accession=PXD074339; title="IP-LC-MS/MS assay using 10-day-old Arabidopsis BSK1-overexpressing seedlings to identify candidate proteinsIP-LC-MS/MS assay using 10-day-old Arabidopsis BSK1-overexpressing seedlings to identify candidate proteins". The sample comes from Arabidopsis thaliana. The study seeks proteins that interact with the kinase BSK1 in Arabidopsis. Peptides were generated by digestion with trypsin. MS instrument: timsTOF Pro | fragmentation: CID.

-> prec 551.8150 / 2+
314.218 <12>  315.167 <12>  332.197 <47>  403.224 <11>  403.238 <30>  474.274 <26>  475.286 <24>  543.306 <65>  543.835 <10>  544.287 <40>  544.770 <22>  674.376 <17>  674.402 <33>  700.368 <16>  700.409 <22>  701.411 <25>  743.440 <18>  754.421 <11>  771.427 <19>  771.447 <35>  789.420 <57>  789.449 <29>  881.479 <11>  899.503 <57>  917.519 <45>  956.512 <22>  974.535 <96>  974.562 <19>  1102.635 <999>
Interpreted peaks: b(3) (314.218), y(3)-NH3 (315.167), y(3) (332.197), y(4) (403.224), y(5) (474.274), prec-NH3²⁺ (543.306), y(7) (674.376), b(7) (700.409), b(8)-NH3 (754.421), b(8) (771.427), y(8) (789.420), b(9)-H2O (881.479), b(9) (899.503), y(9) (917.519), b(10) (956.512), y(10) (974.535), prec (1102.635)
Ranked matches:
1. KGKDSLAAQGK 99%
Mods: none | Formula: C46H83N15O16 | Calculated mass: 1101.6142 Da | Error: +1.1 ppm | Explained intensity: 84% | Cleavages seen: 9 of 10 | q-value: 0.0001 | Observed mass: 1101.615 Da | Residues the ladder does not order: S5-L6